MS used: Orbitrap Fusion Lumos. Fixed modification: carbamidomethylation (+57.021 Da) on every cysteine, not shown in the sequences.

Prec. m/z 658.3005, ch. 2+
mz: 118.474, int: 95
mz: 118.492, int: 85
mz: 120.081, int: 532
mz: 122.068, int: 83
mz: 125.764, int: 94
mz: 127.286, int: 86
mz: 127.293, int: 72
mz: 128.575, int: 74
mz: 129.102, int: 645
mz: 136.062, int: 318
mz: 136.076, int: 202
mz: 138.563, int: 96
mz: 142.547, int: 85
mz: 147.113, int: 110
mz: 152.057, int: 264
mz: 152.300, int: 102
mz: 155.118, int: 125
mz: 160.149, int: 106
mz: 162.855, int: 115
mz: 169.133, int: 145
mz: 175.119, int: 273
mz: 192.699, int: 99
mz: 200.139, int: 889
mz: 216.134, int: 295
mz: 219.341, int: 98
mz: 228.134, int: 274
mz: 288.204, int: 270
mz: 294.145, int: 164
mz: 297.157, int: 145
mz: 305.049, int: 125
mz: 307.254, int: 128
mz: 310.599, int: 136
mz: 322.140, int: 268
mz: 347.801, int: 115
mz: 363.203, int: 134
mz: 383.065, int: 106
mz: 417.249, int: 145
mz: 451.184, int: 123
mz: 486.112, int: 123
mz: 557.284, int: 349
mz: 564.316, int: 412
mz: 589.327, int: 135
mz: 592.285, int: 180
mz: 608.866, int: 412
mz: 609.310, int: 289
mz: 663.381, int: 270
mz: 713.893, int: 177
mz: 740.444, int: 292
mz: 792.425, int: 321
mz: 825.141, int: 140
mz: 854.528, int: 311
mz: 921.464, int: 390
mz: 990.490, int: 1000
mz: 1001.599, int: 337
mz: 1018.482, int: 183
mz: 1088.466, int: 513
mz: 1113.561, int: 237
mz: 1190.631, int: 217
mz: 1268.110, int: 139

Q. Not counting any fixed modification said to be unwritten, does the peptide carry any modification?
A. Yes, report phosphorylation on S3.

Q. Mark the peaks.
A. 175.12 (y1 +R), 288.20 (y2 +L), 417.25 (y3 +E), 564.32 (y4 +F), 663.38 (y5 +V), 792.43 (y6 +E), 921.46 (y7 +E), 1088.47 (y8 +S[+79.9663]), 228.13 (b2 +NI), 990.49 (y8-H3PO4), 297.16 (b3-H3PO4), 200.14 (a2), 609.31 (precursor-H3PO4++), 120.08 (immonium F)

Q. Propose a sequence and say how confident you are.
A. NIS[+79.9663]EEVFELR - 99%